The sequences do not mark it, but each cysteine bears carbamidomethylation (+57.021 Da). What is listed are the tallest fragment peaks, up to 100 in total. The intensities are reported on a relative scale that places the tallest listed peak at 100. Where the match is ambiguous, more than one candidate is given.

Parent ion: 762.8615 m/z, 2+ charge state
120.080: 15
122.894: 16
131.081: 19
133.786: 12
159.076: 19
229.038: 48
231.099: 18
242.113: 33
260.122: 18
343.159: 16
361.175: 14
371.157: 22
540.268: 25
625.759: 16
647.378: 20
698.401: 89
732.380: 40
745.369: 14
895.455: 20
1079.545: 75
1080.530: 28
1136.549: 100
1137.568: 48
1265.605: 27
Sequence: SATEGPSYSEQLGAK (prob. 90%)
Modifications: none | Cleavages seen: 6 of 14 | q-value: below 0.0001 | From protein: Cyclin-dependent kinase-like 5 (CDKL5, O76039) | Position in protein: 919-933 | Taxon: Homo sapiens | Precursor neutral mass: 1523.708 Da
Peak assignments:
131.081 → a2
159.076 → b2
242.113 → b3-18
260.122 → b3
371.157 → b4-18
540.268 → y10^2+
732.380 → y7
895.455 → y8
1079.545 → y10
1136.549 → y11
1265.605 → y12

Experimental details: The sample originates from Homo sapiens. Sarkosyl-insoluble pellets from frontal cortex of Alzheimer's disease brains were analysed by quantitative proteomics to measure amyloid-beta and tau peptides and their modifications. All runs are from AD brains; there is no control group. The sample: material: frontal cortex; clinical group: Alzheimer's disease. Digested with trypsin. Instrument: Orbitrap Eclipse; fragmentation: HCD.